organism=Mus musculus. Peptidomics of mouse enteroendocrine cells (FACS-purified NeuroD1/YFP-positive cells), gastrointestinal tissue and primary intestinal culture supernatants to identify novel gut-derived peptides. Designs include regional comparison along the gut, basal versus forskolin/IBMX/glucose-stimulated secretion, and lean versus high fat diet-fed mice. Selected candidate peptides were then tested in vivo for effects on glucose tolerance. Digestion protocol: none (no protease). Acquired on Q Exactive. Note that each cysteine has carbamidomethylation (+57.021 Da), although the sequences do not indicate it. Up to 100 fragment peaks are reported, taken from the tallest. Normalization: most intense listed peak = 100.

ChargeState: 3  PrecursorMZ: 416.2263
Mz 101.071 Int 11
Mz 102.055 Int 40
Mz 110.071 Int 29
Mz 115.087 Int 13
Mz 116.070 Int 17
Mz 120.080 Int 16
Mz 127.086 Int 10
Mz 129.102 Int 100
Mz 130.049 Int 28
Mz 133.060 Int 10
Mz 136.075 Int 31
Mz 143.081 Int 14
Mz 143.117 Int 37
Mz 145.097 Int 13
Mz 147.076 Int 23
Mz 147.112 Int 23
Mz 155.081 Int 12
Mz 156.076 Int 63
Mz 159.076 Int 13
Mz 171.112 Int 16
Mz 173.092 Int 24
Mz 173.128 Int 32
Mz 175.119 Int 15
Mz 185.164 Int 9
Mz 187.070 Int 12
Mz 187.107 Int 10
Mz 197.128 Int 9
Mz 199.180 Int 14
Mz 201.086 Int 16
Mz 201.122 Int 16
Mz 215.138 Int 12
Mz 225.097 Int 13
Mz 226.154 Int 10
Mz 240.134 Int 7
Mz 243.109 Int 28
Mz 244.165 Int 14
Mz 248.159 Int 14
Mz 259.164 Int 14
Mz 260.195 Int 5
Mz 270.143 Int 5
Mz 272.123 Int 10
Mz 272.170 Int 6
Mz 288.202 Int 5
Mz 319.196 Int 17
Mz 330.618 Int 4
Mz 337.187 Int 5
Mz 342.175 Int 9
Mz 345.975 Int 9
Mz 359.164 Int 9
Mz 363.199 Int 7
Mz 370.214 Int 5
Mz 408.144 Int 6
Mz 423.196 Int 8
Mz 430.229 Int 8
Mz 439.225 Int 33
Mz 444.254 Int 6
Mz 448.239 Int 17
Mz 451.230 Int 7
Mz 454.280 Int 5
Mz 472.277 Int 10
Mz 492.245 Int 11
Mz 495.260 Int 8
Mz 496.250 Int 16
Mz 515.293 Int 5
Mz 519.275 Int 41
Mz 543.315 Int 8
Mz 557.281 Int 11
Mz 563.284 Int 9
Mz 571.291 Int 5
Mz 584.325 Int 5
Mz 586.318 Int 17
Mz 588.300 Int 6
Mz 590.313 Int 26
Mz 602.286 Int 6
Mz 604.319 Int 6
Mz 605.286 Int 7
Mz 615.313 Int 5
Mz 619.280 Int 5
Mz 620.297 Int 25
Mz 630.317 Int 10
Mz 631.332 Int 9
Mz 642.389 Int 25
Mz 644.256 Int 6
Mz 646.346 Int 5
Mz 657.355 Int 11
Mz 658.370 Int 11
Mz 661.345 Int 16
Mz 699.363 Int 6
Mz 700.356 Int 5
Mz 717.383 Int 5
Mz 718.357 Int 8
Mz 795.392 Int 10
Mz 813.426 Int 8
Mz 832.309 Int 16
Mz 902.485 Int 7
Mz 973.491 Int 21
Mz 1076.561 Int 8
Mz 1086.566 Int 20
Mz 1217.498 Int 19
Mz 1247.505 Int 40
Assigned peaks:
* 102.055 = immonium E
* 116.070 = y(2)-NH3^2+
* 129.102 = y(1)-H2O
* 143.117 = a(2)
* 147.112 = y(1)
* 171.112 = b(2)
* 248.159 = y(2)
* 319.196 = y(3)
* 430.229 = y(4)-H2O
* 448.239 = y(4)
* 519.275 = y(5)
* 586.318 = b(6)
* 590.313 = y(6)
* 657.355 = b(7)
* 661.345 = y(7)
* 1076.561 = y(11)
Top hit: AVKSAEAAAEATK
Conf.: firm, 99%
Explained intensity: 28%
Bond coverage: 8 of 12
Protein's organism: Mus musculus